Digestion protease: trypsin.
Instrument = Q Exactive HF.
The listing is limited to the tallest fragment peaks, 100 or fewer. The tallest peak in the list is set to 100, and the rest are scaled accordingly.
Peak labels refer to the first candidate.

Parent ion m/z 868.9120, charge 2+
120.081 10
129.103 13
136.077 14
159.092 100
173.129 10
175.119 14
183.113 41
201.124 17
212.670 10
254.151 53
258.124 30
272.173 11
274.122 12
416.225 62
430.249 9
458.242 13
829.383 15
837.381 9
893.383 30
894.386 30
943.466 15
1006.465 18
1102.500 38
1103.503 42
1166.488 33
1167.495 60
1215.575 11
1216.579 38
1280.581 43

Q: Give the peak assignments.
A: [(159.092, "imm(W)"), (173.129, "a2"), (175.119, "y1"), (183.113, "b2-18"), (201.124, "b2"), (254.151, "b3-18"), (258.124, "int. AW"), (274.122, "int. LC[+57.0215]"), (416.225, "y4"), (430.249, "a4"), (458.242, "b4"), (829.383, "y8-64"), (893.383, "y8"), (894.386, "y8+i"), (1006.465, "y9"), (1102.500, "y10-64"), (1103.503, "y10-64+i"), (1166.488, "y10"), (1215.575, "y11-64")]

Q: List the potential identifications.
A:
- VTAWLC[+57.0215]ITDNM[+15.9949]PSGR 99%

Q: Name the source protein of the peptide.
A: Leucyl aminopeptidase (NMQ05_08370, A0ACD4BAJ5, Microbacterium maritypicum), residues 291 to 305; the same sequence is also encoded elsewhere (other genes: 1).

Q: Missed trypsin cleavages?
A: No site was missed.